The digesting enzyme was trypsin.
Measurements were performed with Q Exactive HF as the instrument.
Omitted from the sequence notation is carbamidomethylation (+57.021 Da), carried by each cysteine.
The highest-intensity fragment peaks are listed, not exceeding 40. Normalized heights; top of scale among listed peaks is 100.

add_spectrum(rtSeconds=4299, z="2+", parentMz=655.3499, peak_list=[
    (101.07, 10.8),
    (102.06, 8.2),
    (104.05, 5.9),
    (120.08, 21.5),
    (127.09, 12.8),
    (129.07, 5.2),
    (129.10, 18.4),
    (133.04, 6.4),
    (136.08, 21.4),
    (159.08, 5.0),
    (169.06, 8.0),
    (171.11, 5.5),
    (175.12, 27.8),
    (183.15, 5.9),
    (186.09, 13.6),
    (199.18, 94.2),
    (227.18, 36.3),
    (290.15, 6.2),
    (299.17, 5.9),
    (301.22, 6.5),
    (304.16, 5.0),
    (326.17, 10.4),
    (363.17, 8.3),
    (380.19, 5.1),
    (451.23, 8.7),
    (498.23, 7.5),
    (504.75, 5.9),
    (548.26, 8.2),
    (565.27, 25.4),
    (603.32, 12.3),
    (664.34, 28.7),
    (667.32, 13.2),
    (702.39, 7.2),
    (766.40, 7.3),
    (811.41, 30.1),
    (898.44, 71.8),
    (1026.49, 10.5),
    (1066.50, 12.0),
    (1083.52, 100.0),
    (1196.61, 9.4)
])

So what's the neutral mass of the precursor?
By the relation M = (m/z − 1.00728) × 2, M is 1308.685 Da.

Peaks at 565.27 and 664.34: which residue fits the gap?
The interval measures 99.07 and matches valine (V), residue mass 99.07.

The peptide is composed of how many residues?
The peptide has 11 residues.

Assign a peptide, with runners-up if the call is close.
1) LLGQSFVNFER, very strong

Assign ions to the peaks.
y1 175.12, y2 304.16, y3 451.23, y4 565.27, y5 664.34, y6 811.41, y7 898.44, y8 1026.49, y9 1083.52, y10 1196.61, b2 227.18, y8-18^2+ 504.75, y9-17 1066.50, a2 199.18, internal-LG 171.11, internal-GQ 186.09, internal-LGQ 299.17, internal-QSF 363.17, imm(Q) 101.07, imm(E) 102.06, imm(F) 120.08

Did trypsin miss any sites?
None were missed.

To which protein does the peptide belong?
C-type lectin domain-containing protein (DPMN_135408, A0A9D4G1U8), residues 60 to 70.

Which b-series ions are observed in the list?
b2.

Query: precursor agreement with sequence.
The theoretical value, m/z 655.3486, yields a relative error of +2.0 ppm.